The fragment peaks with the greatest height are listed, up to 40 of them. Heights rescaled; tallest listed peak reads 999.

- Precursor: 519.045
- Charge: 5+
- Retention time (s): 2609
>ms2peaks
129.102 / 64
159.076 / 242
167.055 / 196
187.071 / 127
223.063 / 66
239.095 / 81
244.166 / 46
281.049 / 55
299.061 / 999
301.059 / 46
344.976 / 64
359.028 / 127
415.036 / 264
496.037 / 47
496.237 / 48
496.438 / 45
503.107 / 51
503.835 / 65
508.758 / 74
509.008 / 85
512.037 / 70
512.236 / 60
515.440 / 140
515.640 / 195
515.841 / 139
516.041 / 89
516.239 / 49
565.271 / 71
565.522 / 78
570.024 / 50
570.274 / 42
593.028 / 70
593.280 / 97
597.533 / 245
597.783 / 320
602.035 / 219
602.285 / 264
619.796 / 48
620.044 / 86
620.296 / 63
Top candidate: DAEEN[+0.9840]KKEDKEKEEEEEEKPK (tentative, 45%); DAEENKKEDKEKEEEEEEKPK selected as M+1 (doubtful, 15%)
A deamidated peptide is hard to tell from a heavier isotope of the unmodified one.
Peaks accounted for, taking the likeliest candidate:
129.102 → y1-H2O
159.076 → a2
187.071 → b2
244.166 → y2
496.037 → y20⁵⁺
496.237 → y20⁵⁺ isotope
496.438 → y20⁵⁺ 2nd isotope
515.440 → p-H2O⁵⁺
515.640 → p-NH3⁵⁺
515.841 → p-NH3⁵⁺ isotope
516.041 → p-NH3⁵⁺ 2nd isotope
516.239 → p-NH3⁵⁺ 3rd isotope

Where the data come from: The sample analysed here came from Homo sapiens. Sample conditions: material: prostate tissue, FFPE radical prostatectomy; extract: whole cell protein extract, FASP digest; method: super-SILAC spike-in, SAX fractionation, Q Exactive. The protease here was trypsin. The peptide ions were fragmented by HCD.